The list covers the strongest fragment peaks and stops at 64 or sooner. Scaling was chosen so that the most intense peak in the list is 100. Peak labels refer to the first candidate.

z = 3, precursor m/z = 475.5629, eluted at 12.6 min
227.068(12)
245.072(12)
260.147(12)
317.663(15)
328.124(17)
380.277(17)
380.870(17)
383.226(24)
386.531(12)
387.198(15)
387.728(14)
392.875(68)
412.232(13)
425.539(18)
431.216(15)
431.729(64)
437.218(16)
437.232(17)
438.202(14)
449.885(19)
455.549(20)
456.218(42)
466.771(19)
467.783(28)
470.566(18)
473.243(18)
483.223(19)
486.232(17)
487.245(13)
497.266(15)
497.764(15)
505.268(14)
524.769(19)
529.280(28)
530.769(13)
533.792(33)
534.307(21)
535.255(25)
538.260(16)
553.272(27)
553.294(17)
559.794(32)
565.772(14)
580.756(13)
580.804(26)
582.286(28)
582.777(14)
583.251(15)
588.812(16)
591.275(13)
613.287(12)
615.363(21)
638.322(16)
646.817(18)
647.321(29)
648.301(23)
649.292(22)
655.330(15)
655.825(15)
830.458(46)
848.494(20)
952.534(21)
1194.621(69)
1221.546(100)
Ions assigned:
y11 3+: 437.218
y4: 456.218
y8-H2O 2+: 466.771
y5-H2O: 535.255
y5: 553.272
y10-H2O 2+: 588.812
y11-NH3 2+: 646.817
y11 2+: 655.330
y10: 1194.621
b10: 1221.546
Interpretation: DDEDKRLPHDGK
Probability correct: 90%
Precursor mass error: -1.6 ppm; Matched intensity: 24%; Bond coverage: 5 of 11; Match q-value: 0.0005; Protein: 3-methylmercaptopropionyl-CoA ligase (CCNA_00970, A0A0H3C895); Protein positions: 380-391; Species: Caulobacter vibrioides; Precursor neutral mass: 1423.667 Da

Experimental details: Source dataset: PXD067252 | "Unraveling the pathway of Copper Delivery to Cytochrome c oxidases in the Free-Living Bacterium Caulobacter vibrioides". Organism: Caulobacter vibrioides NA1000. Enzyme used for proteolysis: trypsin. Which instrument? timsTOF Pro.